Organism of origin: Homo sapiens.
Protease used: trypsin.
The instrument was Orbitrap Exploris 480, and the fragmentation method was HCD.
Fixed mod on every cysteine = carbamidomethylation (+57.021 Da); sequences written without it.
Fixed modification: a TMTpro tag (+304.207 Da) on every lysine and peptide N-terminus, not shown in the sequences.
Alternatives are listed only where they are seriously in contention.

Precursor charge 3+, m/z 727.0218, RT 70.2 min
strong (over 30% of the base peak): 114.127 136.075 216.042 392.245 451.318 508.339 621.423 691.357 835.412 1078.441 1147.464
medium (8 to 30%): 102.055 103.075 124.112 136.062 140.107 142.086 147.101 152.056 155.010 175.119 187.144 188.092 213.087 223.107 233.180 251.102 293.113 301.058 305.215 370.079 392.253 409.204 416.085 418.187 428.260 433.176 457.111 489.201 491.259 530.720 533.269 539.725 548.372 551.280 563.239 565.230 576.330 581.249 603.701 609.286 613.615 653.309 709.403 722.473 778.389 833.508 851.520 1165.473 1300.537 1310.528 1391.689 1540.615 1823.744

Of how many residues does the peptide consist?
14 residues in total.

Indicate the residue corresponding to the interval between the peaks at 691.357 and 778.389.
Here the gap is 87.032, a match for serine (S) with its residue mass of 87.032.

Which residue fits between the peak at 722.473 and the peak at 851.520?
Gap: 129.047 | Match: glutamate (E) | Residue mass: 129.043

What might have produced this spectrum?
SPSDSGY[Phospho]SYETIGK (confidence 0.99)

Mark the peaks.
Imm-E: 102.055
Imm-Y: 136.075
Imm-Y(ph): 216.042
internal SY-CO: 223.107
internal SY: 251.102
internal YE: 293.113
internal GY[Phospho]: 301.058
tag ion: 305.215
b(1): 392.245
y(1): 451.318
y(2): 508.339
b(3): 576.330
y(3): 621.423
b(4): 691.357
y(4): 722.473
b(5): 778.389
y(5)-H2O: 833.508
b(6): 835.412
y(5): 851.520
b(7): 1078.441
b(8)-H2O: 1147.464
b(8): 1165.473
b(9)-H2O: 1310.528
b(11)-H2O: 1540.615